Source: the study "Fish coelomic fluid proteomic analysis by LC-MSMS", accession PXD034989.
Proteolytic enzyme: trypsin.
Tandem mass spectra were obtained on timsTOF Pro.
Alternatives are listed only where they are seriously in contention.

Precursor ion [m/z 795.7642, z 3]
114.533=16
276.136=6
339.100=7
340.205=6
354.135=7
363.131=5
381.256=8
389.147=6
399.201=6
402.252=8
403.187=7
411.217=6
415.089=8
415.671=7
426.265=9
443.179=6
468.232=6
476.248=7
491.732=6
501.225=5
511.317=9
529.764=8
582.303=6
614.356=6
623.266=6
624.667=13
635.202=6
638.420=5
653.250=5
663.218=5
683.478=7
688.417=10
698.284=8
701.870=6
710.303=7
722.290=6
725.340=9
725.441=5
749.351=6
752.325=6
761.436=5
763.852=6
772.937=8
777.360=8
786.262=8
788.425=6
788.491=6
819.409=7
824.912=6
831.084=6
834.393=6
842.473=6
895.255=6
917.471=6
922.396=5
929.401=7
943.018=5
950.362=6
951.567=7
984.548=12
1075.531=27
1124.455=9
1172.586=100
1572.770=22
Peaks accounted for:
y3	402.252
y6	777.360
y7	834.393
y9	1075.531
y10	1172.586
b4	426.265
b6	638.420
b9	951.567
y9-NH3++	529.764
Assignment: VQVVVLAQNYVPQLGC[Carbamidomethyl]QSNLR (confidence 90%)
Formula: C104H173N31O31S | Error: +3.1 ppm | Backbone bonds with an ion: 8 of 20 | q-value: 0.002 | Order not fixed by the main ion series: V1-V4, V5-L6, A7-N9, Y10-V11, Q13-L14, C16-S18, N19-R21